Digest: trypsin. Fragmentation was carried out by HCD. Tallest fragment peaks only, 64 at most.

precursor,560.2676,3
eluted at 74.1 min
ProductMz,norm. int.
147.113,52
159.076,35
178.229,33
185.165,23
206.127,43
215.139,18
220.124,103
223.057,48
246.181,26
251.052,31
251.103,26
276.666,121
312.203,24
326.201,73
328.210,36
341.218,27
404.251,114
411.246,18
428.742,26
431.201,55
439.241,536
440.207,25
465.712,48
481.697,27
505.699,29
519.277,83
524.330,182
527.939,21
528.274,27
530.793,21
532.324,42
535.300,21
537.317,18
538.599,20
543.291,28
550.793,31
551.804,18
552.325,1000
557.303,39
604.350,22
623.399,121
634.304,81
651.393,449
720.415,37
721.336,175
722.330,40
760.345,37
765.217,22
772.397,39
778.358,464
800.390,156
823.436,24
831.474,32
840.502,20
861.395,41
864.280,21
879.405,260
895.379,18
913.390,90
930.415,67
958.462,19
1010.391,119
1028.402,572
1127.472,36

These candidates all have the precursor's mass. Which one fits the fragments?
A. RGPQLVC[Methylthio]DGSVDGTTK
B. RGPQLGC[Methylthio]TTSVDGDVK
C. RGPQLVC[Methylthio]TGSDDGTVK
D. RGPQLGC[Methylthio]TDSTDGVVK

Result: C, RGPQLVC[Methylthio]TGSDDGTVK. The b and y ion matches total 12 for A, 7 for B, 19 for C and 7 for D.

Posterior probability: 0.99
Ion assignments: 147.113 (y1), 246.181 (y2), 404.251 (y4), 519.277 (y5), 634.304 (y6), 721.336 (y7), 778.358 (y8), 879.405 (y9), 440.207 (y9^2), 1028.402 (y10), 1127.472 (y11), 439.241 (b4), 220.124 (b4^2), 552.325 (b5), 276.666 (b5^2), 651.393 (b6), 326.201 (b6^2), 800.390 (b7), 958.462 (b9), 760.345 (y8-18), 861.395 (y9-18), 431.201 (y9-18^2), 1010.391 (y10-18), 505.699 (y10-18^2), 535.300 (b5-17), 411.246 (a4), 524.330 (a5), 623.399 (a6), 772.397 (a7), 159.076 (int(TG)), 223.057 (int(C[Methylthio]T-28)), 251.052 (int(C[Methylthio]T)), 341.218 (int(QLV))